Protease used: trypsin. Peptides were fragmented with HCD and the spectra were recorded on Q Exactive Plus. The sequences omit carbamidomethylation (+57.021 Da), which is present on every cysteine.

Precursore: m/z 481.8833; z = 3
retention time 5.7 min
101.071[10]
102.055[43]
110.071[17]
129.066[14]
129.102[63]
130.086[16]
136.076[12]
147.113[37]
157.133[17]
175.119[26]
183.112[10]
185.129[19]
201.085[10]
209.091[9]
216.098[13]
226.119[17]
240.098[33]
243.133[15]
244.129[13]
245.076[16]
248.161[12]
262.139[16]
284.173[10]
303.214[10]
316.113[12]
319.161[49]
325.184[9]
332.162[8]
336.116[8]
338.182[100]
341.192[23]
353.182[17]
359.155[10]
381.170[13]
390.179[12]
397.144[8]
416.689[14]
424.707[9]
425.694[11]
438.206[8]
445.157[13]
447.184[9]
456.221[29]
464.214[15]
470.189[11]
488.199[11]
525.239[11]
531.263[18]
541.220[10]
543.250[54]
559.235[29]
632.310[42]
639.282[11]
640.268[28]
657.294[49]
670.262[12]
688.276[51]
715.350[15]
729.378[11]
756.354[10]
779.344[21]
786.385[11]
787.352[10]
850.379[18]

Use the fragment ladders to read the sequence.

Given a precursor m/z of 481.8833 and a charge of 3+, the neutral mass equals 1442.628 Da.

y fragments, read from the C-terminus, starting with one water and one proton (19.018):
y1 147.113: +128.095 = K
y2 284.173: +137.060 = H
y3 341.192: +57.019 = G
y4 456.221: +115.029 = tentatively D
y5 543.250: +87.029 = S
y6 657.294: +114.044 = N
y7 756.354: +99.060 = V
MH+ minus the last y ion: 687.28 = a gap, not read here

The b ions, taken from the N-terminus, build up from a proton (1.007):
b2 244.129: +243.122 = a gap (could be D + K, or R + S, in either order)
b3 359.155: +115.026 = D
b4 488.199: +129.044 = E
b5 559.235: +71.036 = A
b6 688.276: +129.041 = E
b7 787.352: +99.076 = V

The steps fix [243.122 Da]DEAEVNS[115.029 Da]GHK, where a mass stands for residues that they leave open.

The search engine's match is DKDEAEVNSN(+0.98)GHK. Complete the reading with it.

The gap of 243.122 is DK, calculated 243.122.
The gap of 115.029 is N(+0.98), calculated 115.027.
Its calculated mass is 1442.627 Da, and the precursor gives 1442.628.

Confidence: high
Ion assignments: {"102.055": "immonium E", "110.071": "immonium H", "129.102": "y1-H2O", "130.086": "y1-NH3", "147.113": "y1", "226.119": "b2-H2O", "244.129": "b2", "284.173": "y2", "316.113": "int DEA", "341.192": "y3", "359.155": "b3", "397.144": "int SN(+0.98)GH", "438.206": "y4-H2O", "445.157": "int DEAE", "456.221": "y4", "470.189": "b4-H2O", "488.199": "b4", "525.239": "y5-H2O", "541.220": "b5-H2O", "543.250": "y5", "559.235": "b5", "639.282": "y6-H2O", "640.268": "y6-NH3", "657.294": "y6", "670.262": "b6-H2O", "688.276": "b6", "756.354": "y7", "787.352": "b7"}